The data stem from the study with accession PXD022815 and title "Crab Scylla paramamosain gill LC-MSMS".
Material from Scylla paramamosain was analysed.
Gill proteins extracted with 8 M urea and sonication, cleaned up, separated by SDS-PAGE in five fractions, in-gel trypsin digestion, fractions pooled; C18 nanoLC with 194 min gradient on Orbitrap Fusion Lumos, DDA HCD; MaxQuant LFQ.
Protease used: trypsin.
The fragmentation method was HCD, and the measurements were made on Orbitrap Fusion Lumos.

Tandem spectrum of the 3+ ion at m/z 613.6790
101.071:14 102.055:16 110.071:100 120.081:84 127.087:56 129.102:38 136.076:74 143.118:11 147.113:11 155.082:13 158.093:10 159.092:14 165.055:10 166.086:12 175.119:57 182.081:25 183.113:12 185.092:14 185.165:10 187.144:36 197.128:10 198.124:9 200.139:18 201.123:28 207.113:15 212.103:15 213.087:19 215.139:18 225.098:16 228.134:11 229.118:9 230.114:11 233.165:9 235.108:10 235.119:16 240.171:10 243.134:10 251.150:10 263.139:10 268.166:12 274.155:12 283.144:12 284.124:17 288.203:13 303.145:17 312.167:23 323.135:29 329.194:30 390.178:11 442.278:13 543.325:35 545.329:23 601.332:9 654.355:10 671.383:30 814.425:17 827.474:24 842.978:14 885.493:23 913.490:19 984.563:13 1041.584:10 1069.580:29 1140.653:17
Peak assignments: 175.12 y1; 329.19 y3; 442.28 y4; 543.33 y5; 671.38 y6; 827.47 y8; 842.98 y16++; 155.08 b2; 814.43 b8; 913.49 b9; 1069.58 b11; 158.09 y1-NH3; 312.17 y3-NH3; 654.36 y6-NH3; 127.09 a2; 885.49 a9; 1041.58 a11; 268.17 internal PAV; 101.07 Q immonium; 120.08 F immonium
Proposed sequence: GPSFTRPAVVGVQTLPGR
Match confidence: very high
Next best: none close
Chemical formula: C82H135N25O23
Precursor error: -0.6 ppm
Bonds covered: 10 of 17
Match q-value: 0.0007
Precursor neutral mass: 1838.015 Da
Stretches of unproven order: G1-P2, S3-A8, P16-G17